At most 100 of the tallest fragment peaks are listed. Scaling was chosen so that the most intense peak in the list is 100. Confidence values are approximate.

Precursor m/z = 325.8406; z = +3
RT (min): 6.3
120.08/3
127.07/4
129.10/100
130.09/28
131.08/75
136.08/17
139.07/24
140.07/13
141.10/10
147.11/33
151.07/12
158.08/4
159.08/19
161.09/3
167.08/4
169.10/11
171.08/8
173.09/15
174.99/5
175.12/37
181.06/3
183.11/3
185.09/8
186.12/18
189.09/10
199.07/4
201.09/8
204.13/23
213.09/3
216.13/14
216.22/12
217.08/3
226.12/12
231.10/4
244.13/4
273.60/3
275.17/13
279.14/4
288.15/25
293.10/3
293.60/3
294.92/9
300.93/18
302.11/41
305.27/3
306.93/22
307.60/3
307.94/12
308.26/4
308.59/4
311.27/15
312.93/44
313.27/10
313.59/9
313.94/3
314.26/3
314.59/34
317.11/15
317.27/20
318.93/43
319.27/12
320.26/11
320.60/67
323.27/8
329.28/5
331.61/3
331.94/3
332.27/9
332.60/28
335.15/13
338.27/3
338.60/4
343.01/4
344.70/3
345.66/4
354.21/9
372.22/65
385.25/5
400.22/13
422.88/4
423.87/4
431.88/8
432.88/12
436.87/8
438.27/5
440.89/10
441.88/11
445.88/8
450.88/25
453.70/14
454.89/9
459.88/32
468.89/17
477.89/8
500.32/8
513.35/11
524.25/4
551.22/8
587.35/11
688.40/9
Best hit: SAETSKPAGK
ID confidence: 99%
Mods: none; Molecular formula: C40H70N12O16; Calculated mass: 974.5033 Da; Explained intensity: 31%; Backbone bonds with an ion: 8 of 9; Protein's organism: Mus musculus; Precursor neutral mass: 974.500 Da
Fragment ions:
  129.10 y(1)-H2O
  130.09 y(1)-NH3
  131.08 a(2)
  147.11 y(1)
  159.08 b(2)
  186.12 y(2)-H2O
  204.13 y(2)
  226.12 PAG internal
  275.17 y(3)
  344.70 y(7)²⁺
  354.21 y(4)-H2O
  372.22 y(4)
  400.22 y(8)-H2O²⁺
  500.32 y(5)
  587.35 y(6)
  688.40 y(7)

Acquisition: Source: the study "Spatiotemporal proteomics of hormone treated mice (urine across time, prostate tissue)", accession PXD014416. Biological source: Mus musculus. Sample conditions: material: prostate; treatment: untreated; time: 8 weeks. The protease used was trypsin. Setup: Q Exactive, HCD.